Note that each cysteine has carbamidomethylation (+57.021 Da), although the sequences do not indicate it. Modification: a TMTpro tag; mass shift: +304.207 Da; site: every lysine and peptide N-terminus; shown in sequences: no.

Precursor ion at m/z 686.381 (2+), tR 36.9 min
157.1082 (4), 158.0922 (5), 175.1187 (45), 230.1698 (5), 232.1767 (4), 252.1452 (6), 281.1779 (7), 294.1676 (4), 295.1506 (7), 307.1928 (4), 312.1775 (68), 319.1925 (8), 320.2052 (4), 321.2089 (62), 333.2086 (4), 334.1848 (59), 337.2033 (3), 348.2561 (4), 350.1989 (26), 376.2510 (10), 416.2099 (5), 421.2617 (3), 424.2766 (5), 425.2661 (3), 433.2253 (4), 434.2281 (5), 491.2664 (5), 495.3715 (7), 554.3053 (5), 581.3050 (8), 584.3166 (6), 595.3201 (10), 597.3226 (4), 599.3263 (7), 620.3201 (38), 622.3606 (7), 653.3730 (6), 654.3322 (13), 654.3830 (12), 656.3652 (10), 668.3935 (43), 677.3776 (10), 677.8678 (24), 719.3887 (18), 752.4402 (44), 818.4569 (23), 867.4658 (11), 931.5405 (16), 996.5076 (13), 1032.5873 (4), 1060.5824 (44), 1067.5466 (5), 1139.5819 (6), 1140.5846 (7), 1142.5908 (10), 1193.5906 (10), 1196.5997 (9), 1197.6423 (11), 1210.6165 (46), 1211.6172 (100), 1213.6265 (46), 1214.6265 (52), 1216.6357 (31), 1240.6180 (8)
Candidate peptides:
* AEDVVLEHR | 99%
Matched intensity: 39% | Protein match: Chitinase domain-containing protein 1 (Chid1, Q922Q9) | Position in protein: 57-65
Fragment annotation:
  175.1187 y1 +R
  312.1775 y2 +H
  554.3053 y4 +LE
  653.3730 y5 +V
  752.4402 y6 +V
  867.4658 y7 +D
  996.5076 y8 +E
  376.2510 b1 +A
  620.3201 b3 +ED
  719.3887 b4 +V
  818.4569 b5 +V
  931.5405 b6 +L
  1060.5824 b7 +E
  1197.6423 b8 +H
  599.3263 b8^2
  157.1082 y1-H2O
  158.0922 y1-NH3
  294.1676 y2-H2O
  295.1506 y2-NH3
  348.2561 a1
  1032.5873 a7
  677.3776 prec-H2O^2
  677.8678 prec-NH3^2

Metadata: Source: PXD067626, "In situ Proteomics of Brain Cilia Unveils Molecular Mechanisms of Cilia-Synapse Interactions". Source organism: Mus musculus. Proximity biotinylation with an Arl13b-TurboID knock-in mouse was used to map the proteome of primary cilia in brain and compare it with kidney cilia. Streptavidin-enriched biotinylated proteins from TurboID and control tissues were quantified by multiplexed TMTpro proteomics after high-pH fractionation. Sample details: extract: streptavidin-enriched biotinylated proteins; fraction: fraction 1. The peptides come from proteins digested with trypsin. Which fragmentation method? HCD.